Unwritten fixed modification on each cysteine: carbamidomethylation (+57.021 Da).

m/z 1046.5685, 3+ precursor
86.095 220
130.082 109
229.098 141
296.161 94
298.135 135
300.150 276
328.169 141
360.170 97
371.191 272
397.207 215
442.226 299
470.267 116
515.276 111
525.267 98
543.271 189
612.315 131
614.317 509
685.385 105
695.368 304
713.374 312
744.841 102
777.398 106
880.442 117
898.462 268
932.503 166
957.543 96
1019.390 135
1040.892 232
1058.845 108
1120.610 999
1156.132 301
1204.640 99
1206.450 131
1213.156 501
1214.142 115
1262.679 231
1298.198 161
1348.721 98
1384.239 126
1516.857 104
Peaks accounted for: [(932.503, "y8"), (1516.857, "y13"), (1120.610, "y20^2"), (1156.132, "y21^2"), (1213.156, "y22^2"), (1262.679, "y23^2"), (1298.198, "y24^2"), (1348.721, "y25^2"), (1384.239, "y26^2"), (300.150, "b3"), (371.191, "b4"), (442.226, "b5"), (543.271, "b6"), (614.317, "b7"), (713.374, "b8"), (898.462, "b10"), (1204.640, "y22-NH3^2"), (525.267, "b6-H2O"), (695.368, "b8-H2O"), (880.442, "b10-H2O"), (515.276, "a6"), (685.385, "a8"), (1040.892, "prec-NH3^3"), (229.098, "int(PM)"), (328.169, "int(PMV)"), (397.207, "int(VPAE)"), (86.095, "immonium L/I")]
Best hit: GELAATAVNAPMVPAEVLTELKPFVELAEK - 0.90
Elemental formula: C142H233N33O44S; Monoisotopic mass: 3136.6730 Da; Protein: D-3-phosphoglycerate dehydrogenase (L484_027470, W9RY65); Position in protein: 182-211; Precursor neutral mass: 3136.684 Da

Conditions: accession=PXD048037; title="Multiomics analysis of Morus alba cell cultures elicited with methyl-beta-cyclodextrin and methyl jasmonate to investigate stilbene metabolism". This one is from Morus alba. Sample conditions: material: suspension culture cells; extract: total protein, phenol extraction, tryptic digest; time: 48 h. The protease used was trypsin. Spectra were recorded on 6550 iFunnel Q-TOF LC/MS using CID fragmentation.